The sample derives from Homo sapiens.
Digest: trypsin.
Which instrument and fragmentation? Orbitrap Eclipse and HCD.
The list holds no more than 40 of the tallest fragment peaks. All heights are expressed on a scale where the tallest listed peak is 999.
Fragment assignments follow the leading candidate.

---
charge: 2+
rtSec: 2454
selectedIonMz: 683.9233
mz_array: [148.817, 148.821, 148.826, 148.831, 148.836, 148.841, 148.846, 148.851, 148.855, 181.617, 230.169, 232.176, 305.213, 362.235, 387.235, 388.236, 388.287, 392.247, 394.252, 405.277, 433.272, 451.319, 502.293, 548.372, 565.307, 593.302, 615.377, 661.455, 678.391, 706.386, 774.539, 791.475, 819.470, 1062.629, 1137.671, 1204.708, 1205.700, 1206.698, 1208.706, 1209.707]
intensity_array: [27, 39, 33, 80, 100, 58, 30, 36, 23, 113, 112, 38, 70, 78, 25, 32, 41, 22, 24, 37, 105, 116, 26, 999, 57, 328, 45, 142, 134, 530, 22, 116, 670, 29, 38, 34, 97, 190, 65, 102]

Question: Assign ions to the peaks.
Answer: {"y1+": 451.319, "y2+": 548.372, "y3+": 661.455, "y4+": 774.539, "b1+": 362.235, "b2+": 433.272, "b3+": 593.302, "b4+": 706.386, "b5+": 819.470, "a2+": 405.277, "a3+": 565.307, "a4+": 678.391, "a5+": 791.475, "intact tag": 305.213}

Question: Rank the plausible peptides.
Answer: [TMTpro]-GAC[Carbamidomethyl]LLPK[TMTpro] (prob. 99%)

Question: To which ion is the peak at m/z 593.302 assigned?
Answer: m/z 593.302: b3+, the first 3 residues (GAC), charge 1+.

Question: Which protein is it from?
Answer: Albumin (ALB, P02769, Bos taurus), residues 198 to 204.

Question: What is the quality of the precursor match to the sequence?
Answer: Theoretical m/z = 683.9222, thus error = +1.5 ppm.